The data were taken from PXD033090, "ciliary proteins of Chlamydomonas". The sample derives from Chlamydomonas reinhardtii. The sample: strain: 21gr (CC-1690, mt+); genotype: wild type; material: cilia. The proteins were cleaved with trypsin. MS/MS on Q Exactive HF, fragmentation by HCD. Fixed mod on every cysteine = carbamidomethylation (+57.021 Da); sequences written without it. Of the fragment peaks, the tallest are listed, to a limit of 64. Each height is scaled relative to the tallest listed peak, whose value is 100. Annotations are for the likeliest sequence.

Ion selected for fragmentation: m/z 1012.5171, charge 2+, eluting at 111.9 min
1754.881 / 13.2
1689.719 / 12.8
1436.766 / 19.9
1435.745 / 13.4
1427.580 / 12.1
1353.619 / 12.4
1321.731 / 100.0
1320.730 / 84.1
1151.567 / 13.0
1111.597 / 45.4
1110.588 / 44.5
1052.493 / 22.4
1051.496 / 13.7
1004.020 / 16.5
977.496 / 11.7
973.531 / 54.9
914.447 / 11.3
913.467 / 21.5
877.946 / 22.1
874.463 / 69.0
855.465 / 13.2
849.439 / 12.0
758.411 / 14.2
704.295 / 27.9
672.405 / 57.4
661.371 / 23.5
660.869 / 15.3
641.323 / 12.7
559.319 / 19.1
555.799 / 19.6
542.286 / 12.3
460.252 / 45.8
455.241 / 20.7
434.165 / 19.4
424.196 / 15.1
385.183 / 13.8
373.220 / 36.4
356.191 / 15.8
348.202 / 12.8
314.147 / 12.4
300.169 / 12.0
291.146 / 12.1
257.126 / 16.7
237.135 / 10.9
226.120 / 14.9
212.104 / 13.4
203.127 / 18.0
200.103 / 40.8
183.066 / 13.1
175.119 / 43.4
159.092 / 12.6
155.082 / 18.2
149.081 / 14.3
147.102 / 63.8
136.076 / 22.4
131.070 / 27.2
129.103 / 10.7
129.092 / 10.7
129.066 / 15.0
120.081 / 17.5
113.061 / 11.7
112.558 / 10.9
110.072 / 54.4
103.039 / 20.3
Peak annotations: y1 +R at 175.119, y3 +PT at 373.220, y4 +S at 460.252, y5 +V at 559.319, y6 +I at 672.405, y8 +SD at 874.463, y9 +V at 973.531, y10 +H at 1110.588, y10²⁺ at 555.799, y12 +PL at 1320.730, y12²⁺ at 660.869, y13 +D at 1435.745, b2 +AG at 129.066, b3 +A at 200.103, b6 +AGG at 385.183, b9 +GFD at 704.295, b11 +PL at 914.447, b12 +H at 1051.496, y3-NH3 at 356.191, b7-H2O at 424.196, int HV at 237.135, int GAAG at 257.126, int PLH at 348.202, immonium H at 110.072, immonium F at 120.081, y12²⁺ M+1 at 661.371, y10 M+1 at 1111.597, y12 M+1 at 1321.731
Possible identities:
  AGAAGGGFDPLHVSDIVSPTR	0.99
Formula: C88H138N26O29
Intensity explained: 61%
Bonds covered: 13 of 20
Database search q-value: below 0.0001
Taxon: Chlamydomonas reinhardtii
Measured neutral mass: 2023.020 Da
Order not shown by the fragments: A1-G2, A4-G6, G7-F8, P10-L11, S14-D15, P19-T20